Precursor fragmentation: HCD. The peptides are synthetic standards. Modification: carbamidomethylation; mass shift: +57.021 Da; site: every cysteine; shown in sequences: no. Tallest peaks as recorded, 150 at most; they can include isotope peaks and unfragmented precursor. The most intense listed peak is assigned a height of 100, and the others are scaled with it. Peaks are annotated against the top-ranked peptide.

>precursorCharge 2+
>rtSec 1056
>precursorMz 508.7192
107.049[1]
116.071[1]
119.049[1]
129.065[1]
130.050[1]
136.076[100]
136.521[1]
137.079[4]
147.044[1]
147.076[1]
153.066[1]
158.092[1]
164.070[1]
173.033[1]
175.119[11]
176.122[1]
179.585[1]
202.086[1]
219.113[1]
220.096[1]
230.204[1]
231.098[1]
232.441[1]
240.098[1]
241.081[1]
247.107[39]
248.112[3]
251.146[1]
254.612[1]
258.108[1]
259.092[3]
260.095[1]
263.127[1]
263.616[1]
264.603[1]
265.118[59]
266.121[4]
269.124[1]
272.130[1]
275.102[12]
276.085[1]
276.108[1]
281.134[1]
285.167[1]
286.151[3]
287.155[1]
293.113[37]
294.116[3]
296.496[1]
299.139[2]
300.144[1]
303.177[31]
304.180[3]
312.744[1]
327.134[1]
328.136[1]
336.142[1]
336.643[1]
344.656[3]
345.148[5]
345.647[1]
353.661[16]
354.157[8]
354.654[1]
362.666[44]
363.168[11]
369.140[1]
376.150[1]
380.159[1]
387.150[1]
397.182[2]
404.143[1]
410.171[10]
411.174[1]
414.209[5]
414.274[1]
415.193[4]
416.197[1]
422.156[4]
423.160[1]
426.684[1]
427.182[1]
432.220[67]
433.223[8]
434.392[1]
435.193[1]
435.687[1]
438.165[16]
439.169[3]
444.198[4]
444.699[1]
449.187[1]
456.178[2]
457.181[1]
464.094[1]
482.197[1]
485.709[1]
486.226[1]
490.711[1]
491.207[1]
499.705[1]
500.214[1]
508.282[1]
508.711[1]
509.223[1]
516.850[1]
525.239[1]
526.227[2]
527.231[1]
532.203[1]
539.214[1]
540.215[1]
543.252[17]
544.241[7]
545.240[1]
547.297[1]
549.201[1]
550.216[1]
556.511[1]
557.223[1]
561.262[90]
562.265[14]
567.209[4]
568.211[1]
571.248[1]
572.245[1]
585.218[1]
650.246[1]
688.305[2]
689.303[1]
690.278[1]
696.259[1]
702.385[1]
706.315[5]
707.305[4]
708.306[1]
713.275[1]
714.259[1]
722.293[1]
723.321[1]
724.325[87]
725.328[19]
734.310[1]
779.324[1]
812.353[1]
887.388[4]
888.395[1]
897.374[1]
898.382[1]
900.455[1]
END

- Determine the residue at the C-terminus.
  Arginine [R].

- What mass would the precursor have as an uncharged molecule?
  Applying (m/z − 1.00728) × 2 yields 1015.424 Da.

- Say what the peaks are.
  175.12	y1
303.18	y2
432.22	y3
561.26	y4
281.13	y4(2+)
724.33	y5
362.67	y5(2+)
887.39	y6
444.20	y6(2+)
293.11	b2
456.18	b3
585.22	b4
714.26	b5
158.09	y1-NH3
285.17	y2-H2O
286.15	y2-NH3
414.21	y3-H2O
415.19	y3-NH3
543.25	y4-H2O
544.24	y4-NH3
272.13	y4-H2O(2+)
706.32	y5-H2O
707.31	y5-NH3
353.66	y5-H2O(2+)
354.16	y5-NH3(2+)
435.19	y6-H2O(2+)
435.69	y6-NH3(2+)
275.10	b2-H2O
438.17	b3-H2O
567.21	b4-H2O
265.12	a2
557.22	a4
231.10	int EE-CO
240.10	int EQ-H2O
241.08	int EE-H2O
258.11	int EQ
259.09	int EE
299.14	int YY-CO
327.13	int YY
369.14	int EEQ-H2O
387.15	int EEQ
404.14	int YEE-H2O
422.16	int YEE
550.22	int YEEQ
136.08	imm. Y
137.08	imm. Y M+1
176.12	y1 M+1
260.10	int EE M+1
266.12	a2 M+1
276.11	b2-H2O M+1
287.16	y2-NH3 M+1
294.12	b2 M+1
300.14	int YY-CO M+1
304.18	y2 M+1
328.14	int YY M+1
363.17	y5(2+) M+1
416.20	y3-NH3 M+1
423.16	int YEE M+1
433.22	y3 M+1
439.17	b3-H2O M+1
444.70	y6(2+) M+1
457.18	b3 M+1
545.24	y4-NH3 M+1
562.27	y4 M+1
568.21	b4-H2O M+1
708.31	y5-NH3 M+1
725.33	y5 M+1
888.40	y6 M+1

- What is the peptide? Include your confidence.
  {"EYYEEQR": "99%"}

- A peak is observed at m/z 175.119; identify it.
  The signal at m/z 175.119 corresponds to y1, namely the last residue (R), charge 1+.